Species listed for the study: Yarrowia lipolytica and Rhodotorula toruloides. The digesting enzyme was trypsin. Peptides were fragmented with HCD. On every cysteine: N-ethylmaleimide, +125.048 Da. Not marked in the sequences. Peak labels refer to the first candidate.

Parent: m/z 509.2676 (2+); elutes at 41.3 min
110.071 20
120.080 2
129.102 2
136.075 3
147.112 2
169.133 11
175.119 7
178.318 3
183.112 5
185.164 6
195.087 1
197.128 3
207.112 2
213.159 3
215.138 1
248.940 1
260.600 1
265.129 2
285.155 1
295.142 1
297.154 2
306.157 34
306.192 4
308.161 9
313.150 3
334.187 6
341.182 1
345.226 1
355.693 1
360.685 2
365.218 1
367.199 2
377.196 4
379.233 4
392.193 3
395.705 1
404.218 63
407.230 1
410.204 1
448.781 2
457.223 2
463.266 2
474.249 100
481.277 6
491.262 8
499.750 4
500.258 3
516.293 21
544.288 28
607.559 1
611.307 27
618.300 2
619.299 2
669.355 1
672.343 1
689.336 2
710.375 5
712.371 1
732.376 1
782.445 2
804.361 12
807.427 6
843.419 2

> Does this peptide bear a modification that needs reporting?
Modified: yes (cyclisation to pyroglutamate on the N-terminus).

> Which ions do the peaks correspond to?
175.12 [y1] | 306.16 [y2] | 377.20 [y3] | 474.25 [y4] | 611.31 [y5] | 710.38 [y6] | 355.69 [y6++] | 807.43 [y7] | 404.22 [y7++] | 308.16 [b3] | 407.23 [b4] | 544.29 [b5] | 712.37 [b7] | 843.42 [b8] | 457.22 [y4-NH3] | 395.71 [y7-NH3++] | 183.11 [a2] | 379.23 [a4] | 516.29 [a5] | 500.26 [precursor-H2O++] | 169.13 [int(VP-CO)] | 197.13 [int(VP)] | 334.19 [int(PVH)] | 110.07 [Imm-H]

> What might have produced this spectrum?
(pyro)-QVPVHPAMR
Reliability: 99%